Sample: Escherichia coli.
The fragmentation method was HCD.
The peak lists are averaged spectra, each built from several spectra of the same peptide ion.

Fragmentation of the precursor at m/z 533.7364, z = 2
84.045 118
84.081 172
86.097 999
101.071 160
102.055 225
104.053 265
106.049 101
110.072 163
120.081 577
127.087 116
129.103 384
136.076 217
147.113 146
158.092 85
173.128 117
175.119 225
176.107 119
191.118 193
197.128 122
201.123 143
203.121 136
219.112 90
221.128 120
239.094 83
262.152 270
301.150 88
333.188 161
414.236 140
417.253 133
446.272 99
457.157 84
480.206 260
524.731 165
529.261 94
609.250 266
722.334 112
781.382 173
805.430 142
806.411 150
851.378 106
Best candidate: QSELEAMCR
Reliability: secure
Alternative assignments: n/a
From protein: Phosphoenolpyruvate carboxylase (ppc, P00864)
Protein positions: 747-755
Species: Escherichia coli
Stretches of unproven order: Q1-S2, A6-C8
Peak identities: 86.10 immonium L/I, 609.25 y5, 104.05 immonium M, 480.21 y4, 175.12 y1, 102.06 immonium E, 524.73 precursor-H2O^2+, 101.07 a1, 84.05 immonium E-H2O, 722.33 y6, 851.38 y7, 158.09 y1-NH3